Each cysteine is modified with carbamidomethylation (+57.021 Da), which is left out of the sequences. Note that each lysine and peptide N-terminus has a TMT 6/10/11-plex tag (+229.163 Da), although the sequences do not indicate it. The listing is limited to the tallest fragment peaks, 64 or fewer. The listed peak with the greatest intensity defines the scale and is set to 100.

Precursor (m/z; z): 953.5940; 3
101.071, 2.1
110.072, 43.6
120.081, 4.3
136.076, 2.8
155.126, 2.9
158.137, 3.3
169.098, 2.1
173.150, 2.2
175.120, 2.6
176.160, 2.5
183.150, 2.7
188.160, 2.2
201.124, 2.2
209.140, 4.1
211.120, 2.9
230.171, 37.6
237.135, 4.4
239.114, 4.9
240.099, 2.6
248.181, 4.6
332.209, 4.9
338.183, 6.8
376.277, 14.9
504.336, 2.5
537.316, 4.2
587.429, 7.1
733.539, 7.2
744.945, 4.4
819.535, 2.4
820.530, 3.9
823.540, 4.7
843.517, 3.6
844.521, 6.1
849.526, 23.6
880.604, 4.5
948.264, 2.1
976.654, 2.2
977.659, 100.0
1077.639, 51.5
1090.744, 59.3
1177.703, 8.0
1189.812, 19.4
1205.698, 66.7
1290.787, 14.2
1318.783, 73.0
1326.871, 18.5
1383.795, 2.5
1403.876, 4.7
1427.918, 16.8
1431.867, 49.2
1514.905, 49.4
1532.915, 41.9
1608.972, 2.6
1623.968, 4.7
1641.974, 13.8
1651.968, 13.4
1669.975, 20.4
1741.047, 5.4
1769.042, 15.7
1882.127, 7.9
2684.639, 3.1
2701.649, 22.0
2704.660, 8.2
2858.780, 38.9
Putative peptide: KFDLDQLITHVLPFKK - secure
Theoretical neutral mass: 2857.7605 Da
Precursor mass error: -0.1 ppm
Intensity explained: 88%
Cleavages seen: 13 of 15
From protein: All-trans-retinol dehydrogenase [NAD(+)] ADH7 (ADH7, P40394)
Neutral mass: 2857.760 Da
Order not fixed by the main ion series: F2-D3, L4-D5
Matched peaks: 101.071 = immonium Q, 110.072 = immonium H, 120.081 = immonium F, 209.140 = HV-CO internal, 211.120 = TH-CO internal, 230.171 = intact tag, 237.135 = HV internal, 239.114 = TH internal, 338.183 = THV internal, 376.277 = y1, 587.429 = b1, 733.539 = y2, 849.526 = b3, 880.604 = y3, 977.659 = y4, 1077.639 = b5, 1090.744 = y5, 1177.703 = a6, 1189.812 = y6, 1205.698 = b6, 1290.787 = a7, 1318.783 = b7, 1326.871 = y7, 1403.876 = a8, 1427.918 = y8, 1431.867 = b8, 1514.905 = b9-H2O, 1532.915 = b9, 1641.974 = a10, 1651.968 = b10-H2O, 1669.975 = b10, 1741.047 = a11, 1769.042 = b11, 1882.127 = b12, 2858.780 = p

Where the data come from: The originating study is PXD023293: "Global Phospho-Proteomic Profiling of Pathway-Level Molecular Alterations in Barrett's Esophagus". Species: Homo sapiens. Sample conditions: material: esophageal biopsy; multiplexed: Barrett's esophagus, paired adjacent normal and non-Barrett's control biopsies. enzyme=trypsin. Source instrument: Q Exactive HF-X. Processing: isotope clusters collapsed and converted to charge 1; other peaks left as measured.